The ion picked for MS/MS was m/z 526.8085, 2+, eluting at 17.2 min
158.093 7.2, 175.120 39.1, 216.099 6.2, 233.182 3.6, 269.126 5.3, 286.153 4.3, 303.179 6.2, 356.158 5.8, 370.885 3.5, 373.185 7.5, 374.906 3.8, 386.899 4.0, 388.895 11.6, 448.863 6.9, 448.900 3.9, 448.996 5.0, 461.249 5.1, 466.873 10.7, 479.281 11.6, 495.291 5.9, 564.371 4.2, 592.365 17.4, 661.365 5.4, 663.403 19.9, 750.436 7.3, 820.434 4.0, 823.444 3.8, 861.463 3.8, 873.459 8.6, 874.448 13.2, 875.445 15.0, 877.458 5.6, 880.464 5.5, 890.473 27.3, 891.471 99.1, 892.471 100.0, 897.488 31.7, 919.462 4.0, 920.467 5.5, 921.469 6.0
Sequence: [+304.2071]-SSLASQR
Chance of being right: 0.99
Elemental formula: C37[13C]7H78N12[15N]2O15 | Calculated monoisotopic mass: 1051.5947 Da | Share of listed intensity explained: 26% | Bond coverage: 6 of 6 | Species: Mus musculus | Precursor neutral mass: 1051.602 Da | Order taken from the database: none
Interpreted peaks:
175.120  y1
303.179  y2
461.249  y4
661.365  y6
479.281  b2
592.365  b3
663.403  b4
750.436  b5
158.093  y1-NH3
286.153  y2-NH3
373.185  y3-NH3
861.463  b6-NH3
564.371  a3

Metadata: Taxonomy: Mus musculus. Experimental condition: run type: fraction series; material: hippocampus; fraction: 34. Proteins were proteolysed with trypsin. Mass spectrometer Orbitrap Exploris 480, fragmentation HCD.